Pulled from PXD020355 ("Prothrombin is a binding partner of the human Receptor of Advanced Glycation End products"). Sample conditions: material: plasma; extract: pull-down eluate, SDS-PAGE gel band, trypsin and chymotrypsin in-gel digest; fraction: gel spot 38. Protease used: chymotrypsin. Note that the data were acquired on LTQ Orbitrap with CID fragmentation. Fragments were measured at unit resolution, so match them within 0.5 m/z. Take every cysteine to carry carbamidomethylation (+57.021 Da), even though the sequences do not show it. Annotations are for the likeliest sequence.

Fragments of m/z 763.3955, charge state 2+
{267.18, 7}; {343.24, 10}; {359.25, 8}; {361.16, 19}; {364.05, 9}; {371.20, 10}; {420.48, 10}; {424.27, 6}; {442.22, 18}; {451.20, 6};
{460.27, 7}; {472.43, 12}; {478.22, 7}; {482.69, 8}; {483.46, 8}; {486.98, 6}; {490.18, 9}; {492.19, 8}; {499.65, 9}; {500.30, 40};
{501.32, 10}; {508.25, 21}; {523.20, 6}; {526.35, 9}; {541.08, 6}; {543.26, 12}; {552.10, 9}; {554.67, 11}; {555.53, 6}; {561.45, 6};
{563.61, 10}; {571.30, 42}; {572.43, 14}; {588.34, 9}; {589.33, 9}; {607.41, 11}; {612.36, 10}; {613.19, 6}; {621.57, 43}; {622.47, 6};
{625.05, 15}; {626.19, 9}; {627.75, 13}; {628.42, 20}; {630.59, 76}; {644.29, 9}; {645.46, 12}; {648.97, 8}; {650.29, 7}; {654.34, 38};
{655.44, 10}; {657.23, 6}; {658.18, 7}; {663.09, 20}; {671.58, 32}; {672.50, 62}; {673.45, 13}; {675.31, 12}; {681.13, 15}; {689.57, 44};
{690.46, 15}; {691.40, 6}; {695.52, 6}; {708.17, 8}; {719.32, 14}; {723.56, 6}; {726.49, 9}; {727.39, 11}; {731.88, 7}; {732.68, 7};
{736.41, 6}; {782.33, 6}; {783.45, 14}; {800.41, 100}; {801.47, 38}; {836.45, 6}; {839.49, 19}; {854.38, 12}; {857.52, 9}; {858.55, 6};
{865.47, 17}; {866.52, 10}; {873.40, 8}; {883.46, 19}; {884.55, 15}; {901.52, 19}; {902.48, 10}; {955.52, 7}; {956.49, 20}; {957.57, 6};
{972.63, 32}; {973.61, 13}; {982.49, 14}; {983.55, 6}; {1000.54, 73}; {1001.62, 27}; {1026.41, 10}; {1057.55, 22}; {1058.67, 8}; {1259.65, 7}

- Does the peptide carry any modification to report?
  None.

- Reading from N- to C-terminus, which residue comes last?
  F = phenylalanine.

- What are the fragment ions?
  267.18 y2 | 526.35 y5 | 854.38 y8 | 955.52 y9 | 478.22 y9(2+) | 1026.41 y10 | 371.20 b3 | 500.30 b4 | 571.30 b5 | 672.50 b6 | 800.41 b7 | 901.52 b8 | 1000.54 b9 | 1057.55 b10 | 1259.65 b12 | 630.59 b12(2+) | 836.45 y8-H2O | 654.34 b6-H2O | 783.45 b7-NH3 | 883.46 b8-H2O | 982.49 b9-H2O | 343.24 a3 | 543.26 a5 | 644.29 a6 | 501.32 b4 isotope | 572.43 b5 isotope | 655.44 b6-H2O isotope | 673.45 b6 isotope | 801.47 b7 isotope | 902.48 b8 isotope | 1001.62 b9 isotope | 1058.67 b10 isotope

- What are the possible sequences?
  RITEATKTVGSDTF (confidence 99%)

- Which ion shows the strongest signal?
  The peak at m/z 800.41 is b7: the first 7 residues (RITEATK), charge 1+.

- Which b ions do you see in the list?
  b3, b4, b5, b6, b7, b8, b9, b10 and b12.